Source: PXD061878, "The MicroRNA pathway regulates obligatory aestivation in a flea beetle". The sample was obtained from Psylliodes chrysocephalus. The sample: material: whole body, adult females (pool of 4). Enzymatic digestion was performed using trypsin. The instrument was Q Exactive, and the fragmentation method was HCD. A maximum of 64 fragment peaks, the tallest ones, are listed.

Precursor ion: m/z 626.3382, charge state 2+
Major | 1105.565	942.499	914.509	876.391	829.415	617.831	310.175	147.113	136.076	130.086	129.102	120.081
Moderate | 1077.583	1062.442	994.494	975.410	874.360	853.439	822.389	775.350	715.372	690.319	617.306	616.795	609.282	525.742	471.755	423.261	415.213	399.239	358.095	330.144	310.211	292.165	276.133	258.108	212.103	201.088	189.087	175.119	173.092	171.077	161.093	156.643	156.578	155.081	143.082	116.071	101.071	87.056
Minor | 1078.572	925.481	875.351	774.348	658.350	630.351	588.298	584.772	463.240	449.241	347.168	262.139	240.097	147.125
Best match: RLETSAGNLYK
Estimated confidence: 0.99
Modified residues: none | Chemical formula: C54H90N16O18 | Theoretical neutral mass: 1250.6619 Da | Share of listed intensity explained: 66% | Source protein: Pyruvate dehydrogenase E1 component subunit alpha (PSYICH_LOCUS2013, A0A9P0CGI7) | Location: 72-82
Interpreted peaks: imm N (87.056) | y1-H2O (129.102) | y1-NH3 (130.086) | imm Y (136.076) | y1 (147.113) | int TS-CO (161.093) | int TS-H2O (171.077) | int TS (189.087) | y2-H2O (292.165) | y2 (310.175) | b3 (399.239) | b8^2+ (415.213) | y3 (423.261) | b9-NH3^2+ (463.240) | b9^2+ (471.755) | prec-NH3^2+ (617.831) | b6 (658.350) | b7 (715.372) | b8 (829.415) | y8 (853.439) | a9 (914.509) | b9-NH3 (925.481) | b9 (942.499) | b10 (1105.565)